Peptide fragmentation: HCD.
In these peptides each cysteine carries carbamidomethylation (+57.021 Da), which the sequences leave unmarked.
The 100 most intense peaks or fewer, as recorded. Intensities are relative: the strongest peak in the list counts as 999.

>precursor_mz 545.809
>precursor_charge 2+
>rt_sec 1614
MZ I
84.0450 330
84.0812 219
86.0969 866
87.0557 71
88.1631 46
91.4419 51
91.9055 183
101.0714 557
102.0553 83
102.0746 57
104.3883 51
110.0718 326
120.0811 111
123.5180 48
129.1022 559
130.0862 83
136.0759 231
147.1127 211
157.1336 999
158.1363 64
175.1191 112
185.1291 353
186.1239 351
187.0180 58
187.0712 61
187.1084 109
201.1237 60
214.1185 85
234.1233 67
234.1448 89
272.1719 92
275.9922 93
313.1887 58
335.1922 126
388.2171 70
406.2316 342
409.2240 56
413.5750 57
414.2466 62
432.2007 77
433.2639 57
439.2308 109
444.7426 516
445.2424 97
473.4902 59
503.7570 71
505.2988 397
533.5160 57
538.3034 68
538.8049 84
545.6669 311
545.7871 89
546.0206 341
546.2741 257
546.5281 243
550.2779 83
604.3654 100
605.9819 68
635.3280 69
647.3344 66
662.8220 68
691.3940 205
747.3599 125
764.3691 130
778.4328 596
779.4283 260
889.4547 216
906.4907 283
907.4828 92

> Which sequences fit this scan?
ALQSSVVATSK
Conf.: 0.99
Not ruled out: none

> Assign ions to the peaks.
84.05 is immonium Q-17, 84.08 is immonium K-17, 86.10 is immonium L/I, 101.07 is immonium Q, 102.07 is immonium Q isotope, 129.10 is y1-18, 130.09 is y1-17, 147.11 is y1, 157.13 is a2, 158.14 is a2 isotope, 185.13 is b2, 187.11 is int(SV), 234.14 is y2, 313.19 is b3, 335.19 is y3, 388.22 is y4-18, 406.23 is y4, 444.74 is y9-18^2+, 445.24 is y9-18^2+ isotope, 505.30 is y5, 604.37 is y6, 691.39 is y7, 778.43 is y8, 889.45 is y9-17, 906.49 is y9

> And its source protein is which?
Pinin (PNN, Q9H307), residues 111 to 121.